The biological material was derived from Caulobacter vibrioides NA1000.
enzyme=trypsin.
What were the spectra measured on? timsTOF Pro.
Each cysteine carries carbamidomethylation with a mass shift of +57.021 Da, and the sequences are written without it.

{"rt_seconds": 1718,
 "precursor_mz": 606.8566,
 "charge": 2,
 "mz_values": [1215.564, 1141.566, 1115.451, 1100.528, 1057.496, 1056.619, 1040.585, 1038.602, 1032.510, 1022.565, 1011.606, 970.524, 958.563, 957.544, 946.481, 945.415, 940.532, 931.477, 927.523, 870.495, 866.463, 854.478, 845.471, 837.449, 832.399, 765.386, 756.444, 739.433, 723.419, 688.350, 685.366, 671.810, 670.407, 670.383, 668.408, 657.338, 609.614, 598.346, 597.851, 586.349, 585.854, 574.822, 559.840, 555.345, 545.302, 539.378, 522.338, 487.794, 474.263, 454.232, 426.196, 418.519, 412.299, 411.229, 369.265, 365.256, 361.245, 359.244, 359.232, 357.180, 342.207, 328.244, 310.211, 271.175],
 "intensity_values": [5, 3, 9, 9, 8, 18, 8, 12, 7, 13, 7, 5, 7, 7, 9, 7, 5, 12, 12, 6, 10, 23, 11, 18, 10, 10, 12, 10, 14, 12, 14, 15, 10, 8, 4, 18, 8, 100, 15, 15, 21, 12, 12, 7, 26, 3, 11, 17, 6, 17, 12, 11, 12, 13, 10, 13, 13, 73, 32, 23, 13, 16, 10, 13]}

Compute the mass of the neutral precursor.
Neutral mass: 1211.699 Da; formula: (m/z − 1.00728) × 2.

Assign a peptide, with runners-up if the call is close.
RVLAVEADALR
Reliability: secure, 99%
Other contenders: none found

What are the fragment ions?
598.35 = precursor-NH3^2+ | 359.24 = y3 | 545.30 = y5 | 854.48 = b8 | 837.45 = b8-NH3 | 1056.62 = y10 | 597.85 = precursor-H2O^2+ | 271.18 = y2-NH3 | 1038.60 = b10 | 522.34 = b5-NH3 | 739.43 = b7 | 369.27 = b3 | 957.54 = y9 | 474.26 = y4 | 940.53 = y9-NH3 | 668.41 = b6 | 539.38 = b5

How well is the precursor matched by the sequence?
Calc. m/z 606.8566, error 0.0 ppm.

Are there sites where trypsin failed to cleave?
1 found, after R1.

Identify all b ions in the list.
b3, b5, b6, b7, b8 and b10.